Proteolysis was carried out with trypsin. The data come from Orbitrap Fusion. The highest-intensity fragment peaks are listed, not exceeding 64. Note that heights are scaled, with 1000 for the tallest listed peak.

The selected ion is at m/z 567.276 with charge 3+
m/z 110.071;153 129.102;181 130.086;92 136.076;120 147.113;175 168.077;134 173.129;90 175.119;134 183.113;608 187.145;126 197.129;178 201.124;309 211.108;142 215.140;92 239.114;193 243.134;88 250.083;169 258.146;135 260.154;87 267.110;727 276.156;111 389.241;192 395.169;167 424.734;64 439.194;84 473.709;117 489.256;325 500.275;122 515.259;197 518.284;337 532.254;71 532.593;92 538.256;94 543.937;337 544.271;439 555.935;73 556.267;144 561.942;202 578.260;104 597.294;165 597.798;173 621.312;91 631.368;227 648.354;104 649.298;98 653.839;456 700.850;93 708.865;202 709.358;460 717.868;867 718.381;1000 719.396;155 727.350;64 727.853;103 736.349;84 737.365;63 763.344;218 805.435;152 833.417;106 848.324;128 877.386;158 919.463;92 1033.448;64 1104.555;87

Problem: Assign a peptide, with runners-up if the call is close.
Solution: EVETHANNSSIELEK
Probability correct: 99%

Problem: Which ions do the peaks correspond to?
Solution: 147.113 = y1, 276.156 = y2, 389.241 = y3, 518.284 = y4, 631.368 = y5, 805.435 = y7, 1104.555 = y10, 621.312 = y11++, 736.349 = y13++, 129.102 = y1-H2O, 130.086 = y1-NH3, 258.146 = y2-H2O, 500.275 = y4-H2O, 544.271 = y10-NH3++, 727.350 = y13-H2O++, 211.108 = b2-H2O, 578.260 = b5-H2O, 649.298 = b6-H2O, 763.344 = b7-H2O, 877.386 = b8-H2O, 439.194 = b8-H2O++, 201.124 = a2, 110.071 = immonium H, 727.853 = y13-H2O++ isotope

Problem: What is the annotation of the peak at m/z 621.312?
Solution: Identity of m/z 621.312: y11++ - the last 11 residues (HANNSSIELEK), charge 2+.

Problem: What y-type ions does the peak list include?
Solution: y1, y2, y3, y4, y5, y7, y10, y11 and y13.

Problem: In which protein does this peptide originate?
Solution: Serine/threonine-protein kinase TAO3 (TAOK3, Q9H2K8), residues 496 to 510.